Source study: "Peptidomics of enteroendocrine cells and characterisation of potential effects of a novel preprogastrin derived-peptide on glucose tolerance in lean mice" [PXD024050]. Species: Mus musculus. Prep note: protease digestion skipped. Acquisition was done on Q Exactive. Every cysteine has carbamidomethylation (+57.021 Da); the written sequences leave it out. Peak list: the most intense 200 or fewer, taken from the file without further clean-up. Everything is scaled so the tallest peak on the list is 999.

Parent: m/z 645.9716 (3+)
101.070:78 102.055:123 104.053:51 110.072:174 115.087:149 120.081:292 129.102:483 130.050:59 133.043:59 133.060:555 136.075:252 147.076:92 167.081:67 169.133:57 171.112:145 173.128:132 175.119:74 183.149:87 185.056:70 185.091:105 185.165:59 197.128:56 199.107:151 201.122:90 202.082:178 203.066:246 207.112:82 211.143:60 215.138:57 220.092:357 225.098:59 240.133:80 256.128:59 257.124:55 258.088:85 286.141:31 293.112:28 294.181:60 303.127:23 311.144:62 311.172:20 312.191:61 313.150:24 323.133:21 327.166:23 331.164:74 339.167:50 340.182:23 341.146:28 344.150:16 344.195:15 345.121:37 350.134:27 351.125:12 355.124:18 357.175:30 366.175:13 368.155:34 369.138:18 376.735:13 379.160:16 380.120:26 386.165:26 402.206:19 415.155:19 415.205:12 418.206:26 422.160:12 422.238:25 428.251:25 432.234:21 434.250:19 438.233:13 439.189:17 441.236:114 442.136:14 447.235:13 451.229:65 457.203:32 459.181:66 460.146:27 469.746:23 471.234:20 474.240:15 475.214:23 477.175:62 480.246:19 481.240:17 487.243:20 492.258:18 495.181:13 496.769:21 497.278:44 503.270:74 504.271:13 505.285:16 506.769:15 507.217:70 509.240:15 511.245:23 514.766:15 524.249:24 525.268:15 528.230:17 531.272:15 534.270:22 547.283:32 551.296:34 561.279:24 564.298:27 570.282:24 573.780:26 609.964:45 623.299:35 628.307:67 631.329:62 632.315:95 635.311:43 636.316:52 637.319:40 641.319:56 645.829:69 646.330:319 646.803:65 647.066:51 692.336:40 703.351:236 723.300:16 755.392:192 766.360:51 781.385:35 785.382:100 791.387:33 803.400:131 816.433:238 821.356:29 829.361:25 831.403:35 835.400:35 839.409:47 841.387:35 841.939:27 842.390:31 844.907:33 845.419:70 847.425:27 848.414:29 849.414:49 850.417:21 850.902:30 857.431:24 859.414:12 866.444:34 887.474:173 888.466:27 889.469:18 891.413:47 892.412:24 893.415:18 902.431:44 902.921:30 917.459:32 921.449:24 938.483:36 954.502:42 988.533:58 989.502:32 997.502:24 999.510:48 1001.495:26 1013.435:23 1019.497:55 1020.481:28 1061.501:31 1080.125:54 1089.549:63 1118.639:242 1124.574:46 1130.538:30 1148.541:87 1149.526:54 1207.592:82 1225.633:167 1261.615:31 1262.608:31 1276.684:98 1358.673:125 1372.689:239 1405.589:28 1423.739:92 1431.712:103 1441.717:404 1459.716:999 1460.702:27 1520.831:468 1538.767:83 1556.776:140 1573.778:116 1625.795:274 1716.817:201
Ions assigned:
133.060 y1
220.092 y2
380.120 y3
477.175 y4
199.107 b2
312.191 b3
441.236 b4
1225.633 b10
1372.689 b11
1459.716 b12
1556.776 b13
1716.817 b14
902.431 b15^2
202.082 y2-H2O
203.066 y2-NH3
460.146 y4-NH3
294.181 b3-H2O
547.283 b9-NH3^2
1441.717 b12-H2O
1538.767 b13-H2O
171.112 a2
345.121 int SPC
350.134 int DFS
471.234 int RAQD
101.070 immonium Q
102.055 immonium E
120.081 immonium F
133.043 immonium C(cam)
Call: TPIEKWRAQDFSPCSN (99%)
Mods: only the fixed ones | Chemical formula: C84H126N24O27S | Monoisotopic mass: 1934.8945 Da | Precursor error: -0.8 ppm | Explained intensity: 33% | Cleavages seen: 9 of 15 | Protein: Mucin-2 (Fcgbp, E9Q9C6) | Location: 2568-2583